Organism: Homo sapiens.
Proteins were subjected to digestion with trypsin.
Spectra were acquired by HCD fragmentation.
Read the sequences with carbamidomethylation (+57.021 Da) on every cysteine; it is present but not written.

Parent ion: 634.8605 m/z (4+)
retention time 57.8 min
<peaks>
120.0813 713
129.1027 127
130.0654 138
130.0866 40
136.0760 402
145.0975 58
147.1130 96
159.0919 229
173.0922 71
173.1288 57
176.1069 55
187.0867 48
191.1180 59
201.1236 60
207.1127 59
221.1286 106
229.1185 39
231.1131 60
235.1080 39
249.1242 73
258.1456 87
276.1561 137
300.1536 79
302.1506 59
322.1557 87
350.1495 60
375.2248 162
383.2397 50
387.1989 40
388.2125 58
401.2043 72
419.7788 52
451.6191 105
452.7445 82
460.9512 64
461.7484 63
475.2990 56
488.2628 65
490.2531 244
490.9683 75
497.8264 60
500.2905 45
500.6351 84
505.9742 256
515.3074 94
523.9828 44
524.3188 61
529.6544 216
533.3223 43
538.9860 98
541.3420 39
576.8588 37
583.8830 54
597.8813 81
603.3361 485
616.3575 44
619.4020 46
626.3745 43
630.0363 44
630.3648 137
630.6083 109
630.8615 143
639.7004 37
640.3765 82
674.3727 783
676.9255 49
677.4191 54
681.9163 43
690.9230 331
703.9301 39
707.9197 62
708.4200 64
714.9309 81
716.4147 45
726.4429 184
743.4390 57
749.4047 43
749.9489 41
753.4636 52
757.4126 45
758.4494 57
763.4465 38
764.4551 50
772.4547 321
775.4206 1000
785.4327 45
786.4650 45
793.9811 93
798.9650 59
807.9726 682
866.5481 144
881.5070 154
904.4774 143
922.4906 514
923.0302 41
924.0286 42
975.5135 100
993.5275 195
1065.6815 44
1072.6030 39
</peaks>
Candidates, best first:
- [Acetyl]-ALRKELLKSIWYAFTALDVEK 99%
Mods: acetylation on the N-terminus
Elemental formula: C120H190N28O32
Calculated monoisotopic mass: 2535.4101 Da
Error: +1.1 ppm
Share of listed intensity explained: 77%
Cleavages seen: 17 of 20
Protein: Differentially expressed in FDCP 6 homolog (DEF6, Q9H4E7)
Protein positions: 2-22
Protein's organism: Homo sapiens
Precursor neutral mass: 2535.413 Da
Labelled peaks:
y1: 147.1130
y2: 276.1561
y3: 375.2248
y4: 490.2531
y5: 603.3361
y6: 674.3727
y7: 775.4206
y7++: 388.2125
y8: 922.4906
y8++: 461.7484
y9: 993.5275
b3: 383.2397
b5: 640.3765
b6: 753.4636
b7: 866.5481
b8++: 497.8264
b9++: 541.3420
b10++: 597.8813
b11++: 690.9230
b11+++: 460.9512
b12++: 772.4547
b12+++: 515.3074
b13++: 807.9726
b13+++: 538.9860
b14++: 881.5070
y1-H2O: 129.1027
y1-NH3: 130.0866
y2-H2O: 258.1456
y7-H2O: 757.4126
y8-H2O: 904.4774
y8-H2O++: 452.7445
y9-H2O: 975.5135
y9-H2O++: 488.2628
b11-H2O++: 681.9163
b12-H2O++: 763.4465
b13-H2O++: 798.9650
b15-H2O++: 923.0302
b18-H2O++: 1072.6030
parent-H2O++++: 630.3648
parent-NH3++++: 630.6083
int TA-CO: 145.0975
int TA: 173.0922
int SI-CO: 173.1288
int SI: 201.1236
int YA-CO: 207.1127
int FT-CO: 221.1286
int LD: 229.1185
int FT-H2O: 231.1131
int YA: 235.1080
int FT: 249.1242
int ALD: 300.1536
int WY-CO: 322.1557
int WY: 350.1495
int TALD: 401.2043
Imm-F: 120.0813
Imm-Y: 136.0760
Imm-W: 159.0919
parent-NH3++++ iso1: 630.8615